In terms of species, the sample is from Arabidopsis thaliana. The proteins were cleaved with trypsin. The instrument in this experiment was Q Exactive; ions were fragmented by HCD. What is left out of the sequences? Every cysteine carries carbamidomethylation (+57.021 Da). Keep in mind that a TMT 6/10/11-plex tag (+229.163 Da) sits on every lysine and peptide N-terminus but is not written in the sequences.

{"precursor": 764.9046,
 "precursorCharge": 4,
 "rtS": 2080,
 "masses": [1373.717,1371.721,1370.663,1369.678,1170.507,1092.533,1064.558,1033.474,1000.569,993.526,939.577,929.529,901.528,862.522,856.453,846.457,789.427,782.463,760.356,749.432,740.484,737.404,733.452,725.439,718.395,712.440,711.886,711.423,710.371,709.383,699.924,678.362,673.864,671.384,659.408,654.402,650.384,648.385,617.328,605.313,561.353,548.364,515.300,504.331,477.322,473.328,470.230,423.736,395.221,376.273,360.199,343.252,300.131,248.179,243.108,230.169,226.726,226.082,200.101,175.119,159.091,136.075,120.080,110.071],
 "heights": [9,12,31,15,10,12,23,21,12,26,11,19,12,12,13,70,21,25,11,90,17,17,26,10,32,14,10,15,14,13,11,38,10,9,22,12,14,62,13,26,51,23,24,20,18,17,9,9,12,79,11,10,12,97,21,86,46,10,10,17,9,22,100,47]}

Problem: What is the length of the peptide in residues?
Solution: The peptide has 25 residues.

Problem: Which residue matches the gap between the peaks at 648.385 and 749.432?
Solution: Gap 101.047: threonine (T), residue mass 101.048.

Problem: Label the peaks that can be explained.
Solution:
| m/z | ion |
|---|---|
| 376.273 | y1 +K |
| 504.331 | y2 +Q |
| 561.353 | y3 +G |
| 648.385 | y4 +S |
| 749.432 | y5 +T |
| 862.522 | y6 +L |
| 605.313 | b3 +M[Oxidation]VE |
| 718.395 | b4 +I |
| 789.427 | b5 +A |
| 846.457 | b6 +G |
| 993.526 | b7 +F |
| 1064.558 | b8 +A |
| 515.300 | y8-H2O 2+ |
| 654.402 | b4-CH4SO |
| 725.439 | b5-CH4SO |
| 782.463 | b6-CH4SO |
| 929.529 | b7-CH4SO |
| 1000.569 | b8-CH4SO |
| 200.101 | internal AQ |
| 243.108 | internal QN |
| 300.131 | internal GGNA |
| 120.080 | immonium F |
| 136.075 | immonium Y |
| 230.169 | cleaved tag |

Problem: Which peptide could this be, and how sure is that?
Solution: M[Oxidation]VEIAGFAQNQQYGLGGNALTSGQK [probable, 90%]